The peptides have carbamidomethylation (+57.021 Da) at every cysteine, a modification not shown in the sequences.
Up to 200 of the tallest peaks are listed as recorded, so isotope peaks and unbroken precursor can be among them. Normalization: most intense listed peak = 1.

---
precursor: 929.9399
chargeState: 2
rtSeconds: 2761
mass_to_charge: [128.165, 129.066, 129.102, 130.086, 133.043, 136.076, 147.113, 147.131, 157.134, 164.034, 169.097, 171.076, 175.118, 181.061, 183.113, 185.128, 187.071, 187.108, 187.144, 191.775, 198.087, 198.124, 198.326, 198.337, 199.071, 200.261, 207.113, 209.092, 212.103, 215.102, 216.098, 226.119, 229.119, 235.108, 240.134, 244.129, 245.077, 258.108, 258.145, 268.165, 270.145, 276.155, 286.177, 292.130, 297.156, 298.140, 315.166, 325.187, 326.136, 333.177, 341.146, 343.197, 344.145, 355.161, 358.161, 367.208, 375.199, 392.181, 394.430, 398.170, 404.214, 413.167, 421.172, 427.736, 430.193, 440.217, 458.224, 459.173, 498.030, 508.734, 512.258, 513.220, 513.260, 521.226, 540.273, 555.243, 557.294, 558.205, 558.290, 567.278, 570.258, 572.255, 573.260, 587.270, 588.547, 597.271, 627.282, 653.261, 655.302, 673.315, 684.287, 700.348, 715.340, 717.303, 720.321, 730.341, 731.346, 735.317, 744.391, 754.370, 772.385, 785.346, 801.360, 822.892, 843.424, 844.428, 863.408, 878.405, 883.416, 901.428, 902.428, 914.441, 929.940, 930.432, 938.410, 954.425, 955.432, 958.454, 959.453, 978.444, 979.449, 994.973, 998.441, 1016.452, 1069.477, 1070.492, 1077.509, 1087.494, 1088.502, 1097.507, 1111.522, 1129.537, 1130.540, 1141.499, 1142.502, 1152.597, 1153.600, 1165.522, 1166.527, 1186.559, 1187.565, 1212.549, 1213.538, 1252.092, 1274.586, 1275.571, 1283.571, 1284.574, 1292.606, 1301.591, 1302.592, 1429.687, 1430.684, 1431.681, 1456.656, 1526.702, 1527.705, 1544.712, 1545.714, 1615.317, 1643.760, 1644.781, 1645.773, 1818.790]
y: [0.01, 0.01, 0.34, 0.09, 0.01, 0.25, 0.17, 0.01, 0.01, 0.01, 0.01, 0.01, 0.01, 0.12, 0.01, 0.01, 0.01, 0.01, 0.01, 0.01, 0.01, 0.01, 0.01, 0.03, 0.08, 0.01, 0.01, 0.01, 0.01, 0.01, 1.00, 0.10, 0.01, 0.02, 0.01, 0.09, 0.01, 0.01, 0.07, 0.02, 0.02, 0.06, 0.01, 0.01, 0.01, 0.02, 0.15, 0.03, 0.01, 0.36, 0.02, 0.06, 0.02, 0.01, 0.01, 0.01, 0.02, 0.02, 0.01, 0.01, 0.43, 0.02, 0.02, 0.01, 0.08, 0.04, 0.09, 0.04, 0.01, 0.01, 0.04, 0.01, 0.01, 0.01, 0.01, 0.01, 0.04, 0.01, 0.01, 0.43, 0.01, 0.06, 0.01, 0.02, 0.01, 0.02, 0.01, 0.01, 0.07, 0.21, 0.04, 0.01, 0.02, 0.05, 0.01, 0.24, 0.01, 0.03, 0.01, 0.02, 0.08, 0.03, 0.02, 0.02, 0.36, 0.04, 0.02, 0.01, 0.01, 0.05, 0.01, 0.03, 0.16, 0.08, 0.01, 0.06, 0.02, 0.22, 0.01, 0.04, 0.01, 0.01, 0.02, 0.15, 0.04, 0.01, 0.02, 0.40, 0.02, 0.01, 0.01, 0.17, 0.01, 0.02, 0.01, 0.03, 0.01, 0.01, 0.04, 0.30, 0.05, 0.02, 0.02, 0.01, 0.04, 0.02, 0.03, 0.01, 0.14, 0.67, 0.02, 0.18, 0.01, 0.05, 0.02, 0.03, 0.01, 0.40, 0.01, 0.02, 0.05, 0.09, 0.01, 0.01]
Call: SQVDKDVEDLYYAGEK, high
Modified residues: none
Formula: C81H123N19O31
Calculated monoisotopic mass: 1857.8632 Da
Error: +1.1 ppm
Bonds covered: 14 of 15
Neutral mass: 1857.865 Da
Order taken from the database: S1-Q2
Identified fragments: y1 at 147.113; y2 at 276.155; y3 at 333.177; y4 at 404.214; y5 at 567.278; y6 at 730.341; y7 at 843.424; y8 at 958.454; y9 at 1087.494; y10 at 1186.559; y11 at 1301.591; y12 at 1429.687; y12++ at 715.340; y13 at 1544.712; b2 at 216.098; b3 at 315.166; b4 at 430.193; b5 at 558.290; b6 at 673.315; b7 at 772.385; b8 at 901.428; b9 at 1016.452; b9++ at 508.734; b10 at 1129.537; b11 at 1292.606; b13 at 1526.702; y1-H2O at 129.102; y1-NH3 at 130.086; y2-H2O at 258.145; y9-H2O at 1069.477; y11-H2O at 1283.571; b2-H2O at 198.087; b2-NH3 at 199.071; b3-H2O at 297.156; b3-NH3 at 298.140; b4-NH3 at 413.167; b5-H2O at 540.273; b6-H2O at 655.302; b7-H2O at 754.370; b8-H2O at 883.416; b9-H2O at 998.441; b10-H2O at 1111.522; b11-H2O at 1274.586; b11-NH3 at 1275.571; a7 at 744.391; prec++ at 929.940; internal AG at 129.066; internal GE at 187.071; internal VD-CO at 187.108; internal YA-CO at 207.113; internal VD at 215.102; internal VE at 229.119; internal YA at 235.108; internal DK at 244.129; internal ED at 245.077; internal AGE at 258.108; internal YAG at 292.130; internal DVE-H2O at 326.136; internal VDK at 343.197; internal DVE at 344.145; internal EDL at 358.161; internal DLY at 392.181; internal YYA at 398.170; internal YAGE at 421.172; internal LYY at 440.217; internal VDKD at 458.224; internal DVED at 459.173; internal EDLY at 521.226; internal DLYY at 555.243; imm(Y) at 136.076; y6 iso1 at 731.346; y7 iso1 at 844.428; b8 iso1 at 902.428; y8 iso1 at 959.453; y9 iso1 at 1088.502; b10 iso1 at 1130.540; y10 iso1 at 1187.565; y11-H2O iso1 at 1284.574; y11 iso1 at 1302.592; y12 iso1 at 1430.684; b13 iso1 at 1527.705; y13 iso1 at 1545.714
Probable second peptide in the scan: IATLGDCYYCVSGCPNPTEDHAER (3+), giving y1 at 175.118; b2 at 185.128; b3 at 286.177; y3 at 375.199; y4 at 512.258; y5 at 627.282; y8 at 954.425; y10 at 1165.522

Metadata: The sample derives from Schistosoma mansoni. Sample details: material: esophageal fragment; time: adult, 45 days after mouse infection. Proteolytic enzyme: trypsin.